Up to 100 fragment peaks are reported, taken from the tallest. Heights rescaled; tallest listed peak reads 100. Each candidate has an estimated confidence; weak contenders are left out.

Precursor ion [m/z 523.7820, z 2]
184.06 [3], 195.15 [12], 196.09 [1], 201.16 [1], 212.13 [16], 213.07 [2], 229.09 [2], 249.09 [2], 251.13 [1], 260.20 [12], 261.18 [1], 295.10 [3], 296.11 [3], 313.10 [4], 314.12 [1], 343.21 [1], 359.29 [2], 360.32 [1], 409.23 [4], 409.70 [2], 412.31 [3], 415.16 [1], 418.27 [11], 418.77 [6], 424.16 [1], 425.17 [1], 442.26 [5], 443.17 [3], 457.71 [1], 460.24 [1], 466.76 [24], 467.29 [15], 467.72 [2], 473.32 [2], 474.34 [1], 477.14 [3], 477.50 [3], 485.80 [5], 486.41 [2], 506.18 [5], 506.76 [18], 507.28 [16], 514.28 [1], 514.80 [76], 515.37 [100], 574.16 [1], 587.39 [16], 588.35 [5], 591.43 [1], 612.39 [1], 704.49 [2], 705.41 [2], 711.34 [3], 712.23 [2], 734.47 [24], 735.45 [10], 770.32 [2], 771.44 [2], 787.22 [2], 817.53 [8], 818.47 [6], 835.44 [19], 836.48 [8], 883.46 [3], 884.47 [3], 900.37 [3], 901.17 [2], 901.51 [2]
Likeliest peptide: NPTFNNVLK
Match probability: 0.99
Mods: none | Precursor error: -5.9 ppm | Intensity explained: 53% | Bonds covered: 8 of 8 | From protein: Nitrate reductase (AB1Y20_022761, A0AB34JHZ0) | Protein positions: 707-715 | Residues whose order the peaks leave open: none
Annotated peaks:
mz,ion
260.20,y2
359.29,y3
473.32,y4
587.39,y5
734.47,y6
835.44,y7
418.27,y7^2
466.76,y8^2
212.13,b2
313.10,b3
900.37,b8
817.53,y7-H2O
195.15,b2-NH3
295.10,b3-H2O
442.26,b4-H2O
770.32,b7-NH3
883.46,b8-NH3
184.06,a2
514.80,p-H2O^2
588.35,y5 M+1
735.45,y6 M+1
836.48,y7 M+1

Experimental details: Sampled organism(s): Prymnesium parvum. The sample: strain: 12B1; material: lyophilized cell pellet; extract: tryptic peptides (urea/SDS lysate). Enzymatic digestion was performed using trypsin. Recorded with CID fragmentation (instrument: Orbitrap Fusion). Fragment masses are of low resolution, good to about 0.5 m/z.